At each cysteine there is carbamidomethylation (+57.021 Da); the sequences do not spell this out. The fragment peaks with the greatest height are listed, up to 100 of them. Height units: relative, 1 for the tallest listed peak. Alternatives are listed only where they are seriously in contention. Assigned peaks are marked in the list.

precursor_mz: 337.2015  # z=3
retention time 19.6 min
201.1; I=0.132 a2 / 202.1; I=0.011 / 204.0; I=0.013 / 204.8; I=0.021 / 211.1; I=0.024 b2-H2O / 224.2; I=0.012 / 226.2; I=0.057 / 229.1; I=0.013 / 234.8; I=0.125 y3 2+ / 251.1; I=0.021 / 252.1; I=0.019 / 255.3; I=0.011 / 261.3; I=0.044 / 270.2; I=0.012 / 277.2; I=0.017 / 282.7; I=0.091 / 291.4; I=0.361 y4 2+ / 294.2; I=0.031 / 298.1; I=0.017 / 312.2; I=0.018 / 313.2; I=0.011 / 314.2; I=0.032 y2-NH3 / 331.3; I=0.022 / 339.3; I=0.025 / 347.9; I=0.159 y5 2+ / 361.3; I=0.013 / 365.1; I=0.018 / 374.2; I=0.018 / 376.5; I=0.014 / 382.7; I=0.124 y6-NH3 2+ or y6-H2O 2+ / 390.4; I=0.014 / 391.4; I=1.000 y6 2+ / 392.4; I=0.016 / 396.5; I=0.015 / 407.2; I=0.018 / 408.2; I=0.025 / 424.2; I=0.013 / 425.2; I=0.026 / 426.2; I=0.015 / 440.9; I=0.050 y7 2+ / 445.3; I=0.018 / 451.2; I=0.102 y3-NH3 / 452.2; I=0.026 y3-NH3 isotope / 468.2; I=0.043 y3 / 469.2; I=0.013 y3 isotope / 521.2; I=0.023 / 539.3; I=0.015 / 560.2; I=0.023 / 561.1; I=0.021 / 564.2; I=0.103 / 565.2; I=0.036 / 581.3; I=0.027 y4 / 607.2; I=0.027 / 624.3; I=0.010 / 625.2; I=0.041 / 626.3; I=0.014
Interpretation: EVSIIHRR (prob. 0.99)
Chemical formula: C43H76N16O12 | Calculated monoisotopic mass: 1008.5829 Da | Precursor mass error: -0.2 ppm | Matched intensity: 69% | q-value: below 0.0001 | From protein: Ferredoxin--NADP reductase 2 (yumC, O05268) | Position in protein: 179-186 | Measured neutral mass: 1008.583 Da

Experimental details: Sample source (organism): Bacillus subtilis subsp. subtilis NCIB 3610 = ATCC 6051 = DSM 10. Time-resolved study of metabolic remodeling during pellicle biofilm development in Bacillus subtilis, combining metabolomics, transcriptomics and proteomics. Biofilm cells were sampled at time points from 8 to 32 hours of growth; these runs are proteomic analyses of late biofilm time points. Recorded for this sample: strain: NCIB 3610; material: pellicle biofilm cells; time: 28 h. Digested with trypsin. Fragmentation was carried out by HCD. Fragment m/z values are accurate only to about 0.5.